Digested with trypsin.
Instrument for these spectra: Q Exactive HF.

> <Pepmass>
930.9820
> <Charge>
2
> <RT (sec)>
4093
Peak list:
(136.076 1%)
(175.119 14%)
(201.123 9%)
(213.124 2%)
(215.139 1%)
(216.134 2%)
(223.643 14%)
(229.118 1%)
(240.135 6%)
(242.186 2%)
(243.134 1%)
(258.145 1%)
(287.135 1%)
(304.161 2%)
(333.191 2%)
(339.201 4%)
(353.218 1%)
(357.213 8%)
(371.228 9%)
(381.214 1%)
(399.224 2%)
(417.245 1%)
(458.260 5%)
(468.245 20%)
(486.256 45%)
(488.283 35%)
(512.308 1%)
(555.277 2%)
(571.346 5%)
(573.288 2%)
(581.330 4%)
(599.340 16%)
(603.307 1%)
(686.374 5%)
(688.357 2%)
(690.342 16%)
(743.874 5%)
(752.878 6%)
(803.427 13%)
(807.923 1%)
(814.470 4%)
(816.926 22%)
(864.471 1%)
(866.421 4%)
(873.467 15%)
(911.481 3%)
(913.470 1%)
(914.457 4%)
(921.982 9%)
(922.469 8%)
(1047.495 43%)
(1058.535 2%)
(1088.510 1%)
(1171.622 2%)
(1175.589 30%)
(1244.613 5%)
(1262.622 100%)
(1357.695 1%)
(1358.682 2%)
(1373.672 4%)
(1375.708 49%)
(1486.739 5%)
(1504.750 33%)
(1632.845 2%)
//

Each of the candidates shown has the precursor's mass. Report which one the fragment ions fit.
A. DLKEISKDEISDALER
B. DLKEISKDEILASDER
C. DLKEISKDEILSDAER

The answer is A. Series b and y, matched ions: 26 for A, 22 for B and 24 for C.

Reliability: 0.99
Peak assignments:
175.12: y1
201.12: a2
215.14: int(EI-CO)
216.13: int(SK)
229.12: b2
240.14: int(KE-H2O)
242.19: int(LK)
243.13: int(EI)
258.15: int(KE)
287.14: y2-NH3
304.16: y2
339.20: b3-H2O
353.22: int(LKE-H2O)
357.21: b3
371.23: int(LKE)
417.25: y3
458.26: a4
468.25: b4-H2O
486.26: b4
488.28: y4
571.35: a5
581.33: b5-H2O
599.34: b5
603.31: y5
686.37: b6
688.36: y12++
690.34: y6
743.87: y13-H2O++
752.88: y13++
803.43: y7
807.92: y14-H2O++
814.47: b7
816.93: y14++
873.47: y15++
911.48: b8-H2O
914.46: y8-H2O
921.98: parent-H2O++
922.47: parent-NH3++
1047.50: y9
1058.54: b9
1171.62: b10
1175.59: y10
1244.61: y11-H2O
1262.62: y11
1357.70: y12-H2O
1358.68: y12-NH3
1373.67: b12
1375.71: y12
1486.74: y13-H2O
1504.75: y13
1632.85: y14